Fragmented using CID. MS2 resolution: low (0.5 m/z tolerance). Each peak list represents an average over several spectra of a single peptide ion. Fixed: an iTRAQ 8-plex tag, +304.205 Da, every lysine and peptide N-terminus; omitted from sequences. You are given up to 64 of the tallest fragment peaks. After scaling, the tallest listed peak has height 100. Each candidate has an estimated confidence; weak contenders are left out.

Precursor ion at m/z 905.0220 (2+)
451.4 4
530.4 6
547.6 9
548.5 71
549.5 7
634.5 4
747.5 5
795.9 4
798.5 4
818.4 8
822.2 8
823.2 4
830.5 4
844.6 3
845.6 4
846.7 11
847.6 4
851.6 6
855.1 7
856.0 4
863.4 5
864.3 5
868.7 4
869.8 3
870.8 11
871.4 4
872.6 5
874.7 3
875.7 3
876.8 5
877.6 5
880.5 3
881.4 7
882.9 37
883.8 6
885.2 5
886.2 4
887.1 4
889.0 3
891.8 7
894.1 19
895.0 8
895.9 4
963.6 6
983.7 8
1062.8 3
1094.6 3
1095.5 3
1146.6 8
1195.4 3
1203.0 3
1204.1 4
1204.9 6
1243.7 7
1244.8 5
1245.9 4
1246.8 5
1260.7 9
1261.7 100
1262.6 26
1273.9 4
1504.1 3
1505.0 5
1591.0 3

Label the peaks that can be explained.
451.4 = y1, 548.5 = y2, 963.6 = y5, 1062.8 = y6, 634.5 = b3, 747.5 = b4, 846.7 = b5, 983.7 = b6, 1261.7 = b8, 530.4 = y2-H2O, 1243.7 = b8-H2O, 549.5 = y2 isotope, 847.6 = b5 isotope, 1244.8 = b8-H2O isotope, 1262.6 = b8 isotope

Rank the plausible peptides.
TVEIVHYDPK (firm, 99%)

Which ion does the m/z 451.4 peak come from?
Assignment for m/z 451.4: y1, i.e. the last residue (K), charge 1+.

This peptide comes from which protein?
Chloroplast stem-loop binding protein of 41 kDa a, chloroplastic (CSP41A, Q9LYA9), residues 322 to 331.

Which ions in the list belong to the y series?
y1, y2, y5 and y6.

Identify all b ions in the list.
b3, b4, b5, b6 and b8.